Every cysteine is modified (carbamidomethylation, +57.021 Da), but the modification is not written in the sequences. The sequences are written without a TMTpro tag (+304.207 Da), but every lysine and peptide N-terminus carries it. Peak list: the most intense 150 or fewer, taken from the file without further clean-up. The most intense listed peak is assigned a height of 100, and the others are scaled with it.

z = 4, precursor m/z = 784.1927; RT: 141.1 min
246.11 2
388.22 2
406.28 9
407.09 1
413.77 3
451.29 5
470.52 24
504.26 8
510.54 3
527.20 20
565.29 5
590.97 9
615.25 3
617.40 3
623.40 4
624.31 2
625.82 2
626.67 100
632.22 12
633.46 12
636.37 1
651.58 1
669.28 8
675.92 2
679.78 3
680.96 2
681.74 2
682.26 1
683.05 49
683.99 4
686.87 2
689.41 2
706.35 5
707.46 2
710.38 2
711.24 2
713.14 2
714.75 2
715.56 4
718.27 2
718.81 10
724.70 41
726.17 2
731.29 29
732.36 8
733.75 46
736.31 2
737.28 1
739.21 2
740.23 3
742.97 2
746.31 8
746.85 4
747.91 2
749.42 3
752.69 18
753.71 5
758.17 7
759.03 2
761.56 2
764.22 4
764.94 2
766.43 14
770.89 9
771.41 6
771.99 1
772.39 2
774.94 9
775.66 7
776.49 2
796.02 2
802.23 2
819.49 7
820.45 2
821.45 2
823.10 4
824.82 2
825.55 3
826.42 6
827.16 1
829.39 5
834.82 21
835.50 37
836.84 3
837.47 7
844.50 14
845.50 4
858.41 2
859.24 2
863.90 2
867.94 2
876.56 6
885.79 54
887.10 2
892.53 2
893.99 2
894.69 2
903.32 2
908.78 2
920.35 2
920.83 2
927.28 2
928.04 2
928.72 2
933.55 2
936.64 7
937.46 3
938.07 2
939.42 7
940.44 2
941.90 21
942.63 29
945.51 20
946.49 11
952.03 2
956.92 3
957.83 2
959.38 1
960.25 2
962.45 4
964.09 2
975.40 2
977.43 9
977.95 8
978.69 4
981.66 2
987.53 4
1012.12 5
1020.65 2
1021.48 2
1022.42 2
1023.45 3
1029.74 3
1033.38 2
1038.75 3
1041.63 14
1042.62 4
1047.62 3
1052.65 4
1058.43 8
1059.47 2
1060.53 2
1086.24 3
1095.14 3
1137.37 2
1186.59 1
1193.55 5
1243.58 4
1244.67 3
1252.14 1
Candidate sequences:
* TPPPELLQALTTPGGLGQLTLVQEEAR (confident)
Formula: C133[13C]7H234N34[15N]2O44 | Monoisotopic mass: 3132.7355 Da | Bonds covered: 13 of 26 | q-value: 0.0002 | From protein: Huntingtin (Htt, P42859) | Observed mass: 3132.742 Da
Ions assigned: 504.26 = y4 | 632.22 = y5 | 731.29 = y6 | 844.50 = y7 | 945.51 = y8 | 1243.58 = y11 | 834.82 = y16++ | 885.79 = y17++ | 941.90 = y18++ | 977.43 = y19++ | 1041.63 = y20++ | 406.28 = b1 | 470.52 = b6++ | 1052.65 = b7 | 590.97 = b8++ | 626.67 = b9++ | 683.05 = b10++ | 733.75 = b11++ | 1095.14 = b19++ | 615.25 = y5-NH3 | 407.09 = b1 M+1 | 732.36 = y6 M+1 | 845.50 = y7 M+1 | 946.49 = y8 M+1 | 1244.67 = y11 M+1

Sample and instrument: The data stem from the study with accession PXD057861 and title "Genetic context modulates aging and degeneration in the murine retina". Sample organism: Mus musculus. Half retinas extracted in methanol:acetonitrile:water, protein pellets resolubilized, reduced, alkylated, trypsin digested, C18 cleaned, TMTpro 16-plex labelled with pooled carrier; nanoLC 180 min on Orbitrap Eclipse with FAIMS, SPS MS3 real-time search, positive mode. Enzyme used for proteolysis: trypsin. For these measurements the instrument was Orbitrap Eclipse and fragmentation was done by CID. Low-resolution MS/MS; allow 0.5 m/z on fragment masses.